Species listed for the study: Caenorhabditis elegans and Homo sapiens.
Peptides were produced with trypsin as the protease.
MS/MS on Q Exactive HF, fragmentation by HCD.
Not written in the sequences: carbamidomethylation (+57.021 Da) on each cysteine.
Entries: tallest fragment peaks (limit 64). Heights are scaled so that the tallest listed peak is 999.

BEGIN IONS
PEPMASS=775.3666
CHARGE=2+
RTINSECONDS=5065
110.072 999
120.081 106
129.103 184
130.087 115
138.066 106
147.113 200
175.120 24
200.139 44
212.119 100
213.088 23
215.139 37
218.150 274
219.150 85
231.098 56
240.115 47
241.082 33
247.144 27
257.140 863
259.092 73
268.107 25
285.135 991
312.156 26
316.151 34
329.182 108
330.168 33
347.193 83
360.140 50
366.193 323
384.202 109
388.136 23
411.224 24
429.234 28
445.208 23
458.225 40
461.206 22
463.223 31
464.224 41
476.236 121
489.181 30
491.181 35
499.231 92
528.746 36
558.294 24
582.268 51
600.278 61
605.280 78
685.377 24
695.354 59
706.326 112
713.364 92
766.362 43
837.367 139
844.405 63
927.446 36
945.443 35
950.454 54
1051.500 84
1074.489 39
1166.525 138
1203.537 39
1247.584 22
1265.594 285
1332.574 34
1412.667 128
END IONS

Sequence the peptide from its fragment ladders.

The precursor m/z of 775.3666 at charge 2+ translates to a neutral mass of 1548.719 Da.

y series | from C-terminus | start H2O + H+ (19.018):
y1 147.113: +128.095 = K
y2 218.150: +71.037 = A
y3 347.193: +129.043 = E
y4 476.236: +129.043 = E
y5 605.280: +129.044 = E
y6 706.326: +101.046 = T
y7 837.367: +131.041 = M
y8 950.454: +113.087 = L/I
y9 1051.500: +101.046 = T
y10 1166.525: +115.025 = D
y11 1265.594: +99.069 = V
y12 1412.667: +147.073 = F
MH+ minus the last y ion: 137.06 = H

b ladder, starting at 1.007 for a proton, read from the N-terminus:
b2 285.135: +284.128 = a gap (could be F + H, in either order)
b3 384.202: +99.067 = V
b4 499.231: +115.029 = D
b5 600.278: +101.047 = T
b6 713.364: +113.086 = L/I
b7 844.405: +131.041 = M
b8 945.443: +101.038 = T
b9 1074.489: +129.046 = E
b10 1203.537: +129.048 = E
b11 1332.574: +129.037 = E
From the last b ion to the whole peptide (MH+, less water): 199.14 = a gap (could be A + K, in either order)

The peptide matched here is HFVDTIMTEEEAK; its mass is calculated as 1548.713 Da. The masses do not tell L from I, so that choice is not read from the ladders.

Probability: 99%
Assigned peaks: 110.072 (immonium H), 120.081 (immonium F), 129.103 (y1-H2O), 130.087 (y1-NH3), 147.113 (y1), 200.139 (y2-H2O), 213.088 (internal TE-H2O), 215.139 (internal TI), 218.150 (y2), 219.150 (internal FV-CO), 231.098 (internal TE), 241.082 (internal EE-H2O), 247.144 (internal FV), 257.140 (a2), 259.092 (internal EE), 285.135 (b2), 316.151 (internal VDT), 329.182 (y3-H2O), 330.168 (y3-NH3), 347.193 (y3), 360.140 (internal TEE), 366.193 (b3-H2O), 384.202 (b3), 388.136 (internal EEE), 429.234 (internal VDTI), 458.225 (y4-H2O), 461.206 (internal DTIM), 464.224 (b8-H2O++), 476.236 (y4), 489.181 (internal TEEE), 491.181 (internal MTEE), 499.231 (b4), 528.746 (b9-H2O++), 582.268 (b5-H2O), 600.278 (b5), 605.280 (y5), 695.354 (b6-H2O), 706.326 (y6), 713.364 (b6), 766.362 (p-H2O++), 837.367 (y7), 844.405 (b7), 927.446 (b8-H2O), 945.443 (b8), 950.454 (y8), 1051.500 (y9), 1074.489 (b9), 1166.525 (y10), 1203.537 (b10), 1247.584 (y11-H2O), 1265.594 (y11), 1332.574 (b11), 1412.667 (y12)